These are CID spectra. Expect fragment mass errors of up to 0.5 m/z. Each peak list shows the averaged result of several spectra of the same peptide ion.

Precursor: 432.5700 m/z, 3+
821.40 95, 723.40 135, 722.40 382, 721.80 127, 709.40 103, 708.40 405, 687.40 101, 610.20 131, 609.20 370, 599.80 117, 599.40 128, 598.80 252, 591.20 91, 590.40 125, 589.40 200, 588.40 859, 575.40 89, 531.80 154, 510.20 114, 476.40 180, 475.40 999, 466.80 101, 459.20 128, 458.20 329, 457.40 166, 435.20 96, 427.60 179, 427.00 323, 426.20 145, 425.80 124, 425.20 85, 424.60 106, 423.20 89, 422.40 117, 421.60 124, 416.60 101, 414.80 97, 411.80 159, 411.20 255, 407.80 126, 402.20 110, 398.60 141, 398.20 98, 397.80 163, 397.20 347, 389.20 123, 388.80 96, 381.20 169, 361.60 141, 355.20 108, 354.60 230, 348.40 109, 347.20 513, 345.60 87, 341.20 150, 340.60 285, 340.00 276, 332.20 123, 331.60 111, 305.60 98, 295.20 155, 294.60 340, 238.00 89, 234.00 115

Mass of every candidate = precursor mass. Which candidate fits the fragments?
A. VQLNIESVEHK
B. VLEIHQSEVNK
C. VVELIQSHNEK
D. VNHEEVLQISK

Option D: VNHEEVLQISK.

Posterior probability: 99%
Explained peaks: y4 or b8^2 (475.40), y5 (588.40), y3 (347.20), b6 (708.40), b5 (609.20), y5^2 (294.60), parent-H2O^3 (427.00), b7^2 (411.20), y10^2 (598.80), b6^2 (354.60), y5 M+1 (589.40), b9^2 (531.80), b5 M+1 (610.20), y2 (234.00), b6 M+1 (709.40), y6 (687.40), b7 (821.40), b10^2 (575.40)